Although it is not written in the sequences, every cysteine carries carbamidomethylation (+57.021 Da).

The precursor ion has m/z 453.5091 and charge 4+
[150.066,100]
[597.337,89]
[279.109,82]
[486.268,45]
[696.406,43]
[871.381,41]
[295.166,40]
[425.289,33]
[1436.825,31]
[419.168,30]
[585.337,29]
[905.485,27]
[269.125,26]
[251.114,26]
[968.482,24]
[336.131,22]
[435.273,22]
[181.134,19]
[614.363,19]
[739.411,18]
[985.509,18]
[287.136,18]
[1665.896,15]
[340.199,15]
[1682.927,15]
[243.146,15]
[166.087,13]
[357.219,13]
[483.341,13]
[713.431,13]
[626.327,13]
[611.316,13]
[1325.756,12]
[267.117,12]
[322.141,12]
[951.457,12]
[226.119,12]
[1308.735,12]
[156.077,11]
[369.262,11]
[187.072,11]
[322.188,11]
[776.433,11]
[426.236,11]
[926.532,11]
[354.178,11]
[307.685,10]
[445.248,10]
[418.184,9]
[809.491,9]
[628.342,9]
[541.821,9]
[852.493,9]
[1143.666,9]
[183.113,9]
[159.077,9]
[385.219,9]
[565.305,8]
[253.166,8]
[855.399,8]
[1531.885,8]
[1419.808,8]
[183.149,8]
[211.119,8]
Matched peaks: 307.685 is b5^2+, 357.219 is b6^2+, 385.219 is RLD internal, 486.268 is TRLD internal, 597.337 is b5-NH3, 614.363 is b5, 696.406 is b6-NH3, 713.431 is b6, 809.491 is b7-NH3, 855.399 is y7-NH3, 968.482 is y8-NH3, 985.509 is y8, 1419.808 is b12-NH3, 1436.825 is b12, 1665.896 is y14-NH3, 1682.927 is y14
Suggested sequence: KTRLDVILDRPEKNN - 0.90
Molecular formula: C77H135N25O25; Theoretical neutral mass: 1810.0061 Da; Mass error: +0.7 ppm; Matched intensity: 29%; Bond coverage: 5 of 14; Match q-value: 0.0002; Protein match: Ethylmalonyl-CoA decarboxylase (C32E8.9, P91130); Taxon: Caenorhabditis elegans; Cleavage: one end was not made by the enzyme; Order not fixed by the main ion series: T2-D5, L8-E12, K13-N15

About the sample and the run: The material is from Caenorhabditis elegans. The digest was prepared with chymotrypsin.